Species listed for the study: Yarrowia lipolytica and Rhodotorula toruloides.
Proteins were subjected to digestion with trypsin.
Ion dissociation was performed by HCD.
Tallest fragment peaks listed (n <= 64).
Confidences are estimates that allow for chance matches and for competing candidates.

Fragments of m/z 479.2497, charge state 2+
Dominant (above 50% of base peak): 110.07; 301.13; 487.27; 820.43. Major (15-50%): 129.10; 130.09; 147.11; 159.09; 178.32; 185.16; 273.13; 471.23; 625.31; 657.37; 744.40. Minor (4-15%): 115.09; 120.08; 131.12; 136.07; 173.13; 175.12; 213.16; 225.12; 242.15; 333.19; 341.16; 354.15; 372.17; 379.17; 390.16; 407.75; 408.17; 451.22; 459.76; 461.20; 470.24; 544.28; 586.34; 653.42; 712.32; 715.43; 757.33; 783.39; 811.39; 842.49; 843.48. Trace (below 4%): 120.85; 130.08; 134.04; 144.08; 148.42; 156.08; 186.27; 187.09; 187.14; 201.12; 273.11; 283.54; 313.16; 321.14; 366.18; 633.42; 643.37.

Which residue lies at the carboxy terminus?
Lysine, written K.

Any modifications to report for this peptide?
The answer is no.

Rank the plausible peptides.
HYAVPGWK
ID confidence: high, 99%

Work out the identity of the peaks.
110.07 (H immonium), 129.10 (y1-H2O), 130.09 (y1-NH3), 136.07 (Y immonium), 147.11 (y1), 159.09 (W immonium), 273.13 (a2), 301.13 (b2), 313.16 (b6 2+), 333.19 (y2), 341.16 (int. PGW), 354.15 (b3-H2O), 372.17 (b3), 470.24 (p-H2O 2+), 471.23 (b4), 487.27 (y4), 625.31 (b6), 657.37 (y6), 783.39 (a7), 811.39 (b7), 820.43 (y7)